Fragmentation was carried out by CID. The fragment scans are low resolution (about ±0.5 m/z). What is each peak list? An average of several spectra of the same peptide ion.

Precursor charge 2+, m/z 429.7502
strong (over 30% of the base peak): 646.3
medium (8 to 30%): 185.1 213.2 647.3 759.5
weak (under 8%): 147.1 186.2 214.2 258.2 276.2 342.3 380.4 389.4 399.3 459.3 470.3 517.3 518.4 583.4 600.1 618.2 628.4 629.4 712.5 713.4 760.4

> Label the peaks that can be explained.
y2 +EK	276.2
y4 +QI	517.3
y5 +E	646.3
y6 +L	759.5
y6^2	380.4
b2 +VL	213.2
b3 +E	342.3
b4 +Q	470.3
b5 +I	583.4
b6 +E	712.5
y5-H2O	628.4
a2	185.1
y4 M+1	518.4
y5 M+1	647.3
b6 M+1	713.4
y6 M+1	760.4

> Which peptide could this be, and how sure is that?
VLEQIEK - high